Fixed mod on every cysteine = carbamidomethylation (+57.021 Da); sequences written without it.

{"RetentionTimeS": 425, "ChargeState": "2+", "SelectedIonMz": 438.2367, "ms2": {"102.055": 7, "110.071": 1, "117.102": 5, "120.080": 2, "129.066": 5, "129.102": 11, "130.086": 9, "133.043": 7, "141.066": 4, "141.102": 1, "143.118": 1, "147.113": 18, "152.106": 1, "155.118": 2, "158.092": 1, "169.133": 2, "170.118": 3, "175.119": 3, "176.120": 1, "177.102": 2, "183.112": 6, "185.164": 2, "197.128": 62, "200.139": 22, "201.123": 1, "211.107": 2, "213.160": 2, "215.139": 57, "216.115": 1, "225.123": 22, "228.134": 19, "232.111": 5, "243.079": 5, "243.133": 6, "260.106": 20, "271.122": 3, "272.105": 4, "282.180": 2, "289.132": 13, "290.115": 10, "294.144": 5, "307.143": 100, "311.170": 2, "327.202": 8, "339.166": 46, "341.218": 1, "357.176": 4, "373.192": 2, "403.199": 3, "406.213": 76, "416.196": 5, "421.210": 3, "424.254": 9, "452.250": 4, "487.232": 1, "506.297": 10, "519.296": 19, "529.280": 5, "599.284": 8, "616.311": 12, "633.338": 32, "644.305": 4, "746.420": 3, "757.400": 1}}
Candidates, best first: {"ELNLVCK": 0.85, "ELNIVCK": 0.10}
Elemental formula: C37H66N10O12S | Theoretical neutral mass: 874.4582 Da | Explained intensity: 75% | Bonds covered: 6 of 6 | Precursor neutral mass: 874.459 Da | Residues whose order the peaks leave open: none
Annotated peaks, taking the likeliest candidate: 307.14 [y2+], 406.21 [y3+], 215.14 [a2+], 339.17 [b3-H2O+], 633.34 [y5+], 225.12 [b2-H2O+], 200.14 [int LN-CO], 260.11 [int VC], 519.30 [y4+], 228.13 [int LN], 147.11 [y1+], 289.13 [y2-H2O+], 616.31 [y5-NH3+], 129.10 [y1-H2O+], 290.12 [y2-NH3+], 130.09 [y1-NH3+], 327.20 [int NLV], 102.06 [a1+], 133.04 [imm. C(cam)], 243.13 [b2+], 232.11 [int VC-CO], 452.25 [b4-H2O+], 357.18 [b3+], 746.42 [y6+], 373.19 [int LVC], 213.16 [int LV], 185.16 [int LV-CO], 487.23 [int NLVC], 341.22 [int LNL]

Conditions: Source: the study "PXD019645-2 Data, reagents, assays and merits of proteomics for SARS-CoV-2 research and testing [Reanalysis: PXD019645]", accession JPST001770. For digestion, trypsin was used. The data come from Orbitrap Fusion Lumos.